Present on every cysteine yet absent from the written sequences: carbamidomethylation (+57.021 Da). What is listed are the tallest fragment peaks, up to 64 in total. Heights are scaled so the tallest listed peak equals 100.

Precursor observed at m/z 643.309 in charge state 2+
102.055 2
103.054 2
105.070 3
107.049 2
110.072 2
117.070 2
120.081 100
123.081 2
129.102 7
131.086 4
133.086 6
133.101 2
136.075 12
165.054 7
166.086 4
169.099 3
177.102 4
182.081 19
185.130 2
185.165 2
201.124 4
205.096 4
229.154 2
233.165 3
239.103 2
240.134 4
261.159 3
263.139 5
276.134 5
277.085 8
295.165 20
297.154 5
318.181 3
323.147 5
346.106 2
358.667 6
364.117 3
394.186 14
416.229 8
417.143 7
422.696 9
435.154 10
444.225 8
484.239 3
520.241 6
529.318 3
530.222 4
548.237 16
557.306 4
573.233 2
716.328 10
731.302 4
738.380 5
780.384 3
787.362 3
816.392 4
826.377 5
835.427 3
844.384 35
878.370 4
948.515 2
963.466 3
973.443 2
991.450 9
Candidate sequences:
1) M[Oxidation]ESALPAAGFLY (99%)
Chemical formula: C59H88N12O18S
Matched intensity: 74%
Bonds covered: 9 of 11
Protein: Very-long-chain 3-oxoacyl-CoA reductase (HSD17B12, Q53GQ0)
Residues: 1-12
Organism: Homo sapiens
Measured neutral mass: 1284.603 Da
Fragment ions: [(182.081, "y(1)"), (295.165, "y(2)"), (738.380, "y(7)"), (277.085, "b(2)"), (364.117, "b(3)"), (435.154, "b(4)"), (548.237, "b(5)"), (716.328, "b(7)"), (787.362, "b(8)"), (844.384, "b(9)"), (991.450, "b(10)"), (346.106, "b(3)-18"), (417.143, "b(4)-18"), (484.239, "b(5)-64"), (530.222, "b(5)-18"), (780.384, "b(9)-64"), (826.377, "b(9)-18"), (973.443, "b(10)-18"), (520.241, "a(5)"), (816.392, "a(9)"), (169.099, "PA internal"), (177.102, "GF-28 internal"), (185.130, "AL internal"), (205.096, "GF internal"), (233.165, "FL-28 internal"), (240.134, "PAA internal"), (261.159, "FL internal"), (276.134, "AGF internal"), (297.154, "PAAG internal"), (318.181, "GFL internal"), (444.225, "PAAGF internal"), (557.306, "PAAGFL internal"), (102.055, "immonium E"), (120.081, "immonium F"), (136.075, "immonium Y")]

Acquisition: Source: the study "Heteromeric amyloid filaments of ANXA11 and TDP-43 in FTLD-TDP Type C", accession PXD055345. The biological source of the sample is Homo sapiens. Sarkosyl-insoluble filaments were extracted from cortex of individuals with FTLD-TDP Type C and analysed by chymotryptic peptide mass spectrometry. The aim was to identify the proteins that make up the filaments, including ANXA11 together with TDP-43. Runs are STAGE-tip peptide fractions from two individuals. Experimental condition: material: prefrontal cortex, sarkosyl-insoluble filament extract; clinical group: FTLD-TDP type C; extract: sarkosyl-insoluble, chymotrypsin digest; fraction: 4. Proteins were cut into peptides with chymotrypsin. Mass spectrometer: Q Exactive Plus. Fragmentation method: HCD.